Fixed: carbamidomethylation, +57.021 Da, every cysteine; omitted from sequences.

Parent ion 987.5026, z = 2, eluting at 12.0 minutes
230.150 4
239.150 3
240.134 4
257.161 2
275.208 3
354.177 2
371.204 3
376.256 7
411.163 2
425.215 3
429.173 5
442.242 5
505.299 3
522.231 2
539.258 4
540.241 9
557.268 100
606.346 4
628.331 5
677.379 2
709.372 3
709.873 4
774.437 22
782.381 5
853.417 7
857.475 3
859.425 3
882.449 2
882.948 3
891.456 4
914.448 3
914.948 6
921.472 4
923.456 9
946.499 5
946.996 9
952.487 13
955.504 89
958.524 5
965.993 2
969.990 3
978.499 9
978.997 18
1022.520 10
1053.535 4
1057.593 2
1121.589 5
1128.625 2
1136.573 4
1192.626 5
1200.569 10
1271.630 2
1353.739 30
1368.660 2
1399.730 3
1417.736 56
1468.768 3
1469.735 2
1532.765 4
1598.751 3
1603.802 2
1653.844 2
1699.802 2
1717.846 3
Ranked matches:
* KQNADPQAVTM(ox)PATETKK | 0.99
Molecular formula: C82H140N24O30S | Monoisotopic mass: 1972.9888 Da | Explained intensity: 94% | Bonds covered: 16 of 17 | Protein: Melanoma-associated antigen D2 (MAGED2, Q9UNF1) | Observed mass: 1972.991 Da
Identified fragments:
* 275.21 = y2
* 376.26 = y3
* 505.30 = y4
* 606.35 = y5
* 677.38 = y6
* 774.44 = y7
* 921.47 = y8
* 1022.52 = y9
* 1121.59 = y10
* 1192.63 = y11
* 1417.74 = y13
* 709.37 = y13^2
* 1532.77 = y14
* 1603.80 = y15
* 1717.85 = y16
* 859.43 = y16^2
* 923.46 = y17^2
* 257.16 = b2
* 371.20 = b3
* 442.24 = b4
* 557.27 = b5
* 782.38 = b7
* 853.42 = b8
* 952.49 = b9
* 1053.54 = b10
* 1200.57 = b11
* 1368.66 = b13
* 1598.75 = b15
* 1699.80 = b16
* 914.45 = b17^2
* 857.48 = y8-CH4SO
* 958.52 = y9-CH4SO
* 1057.59 = y10-CH4SO
* 1128.63 = y11-CH4SO
* 1353.74 = y13-CH4SO
* 1399.73 = y13-H2O
* 1468.77 = y14-CH4SO
* 1653.84 = y16-CH4SO
* 891.46 = y17-CH4SO^2
* 914.95 = y17-NH3^2
* 239.15 = b2-H2O
* 240.13 = b2-NH3
* 354.18 = b3-NH3
* 425.22 = b4-NH3
* 539.26 = b5-H2O
* 540.24 = b5-NH3
* 1136.57 = b11-CH4SO
* 955.50 = prec-CH4SO^2
* 978.50 = prec-H2O^2
* 979.00 = prec-NH3^2
* 230.15 = internal TK
* 429.17 = internal QNAD
* 628.33 = internal PATETK
* 709.87 = y13^2 M+1

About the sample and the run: The sample derives from Homo sapiens. Sample conditions: strain: HEK293T; material: cells; treatment: MAGED2 wild type bait; genotype: MAGED2 wild type. Proteolysis was carried out with trypsin. The method of fragmentation was HCD.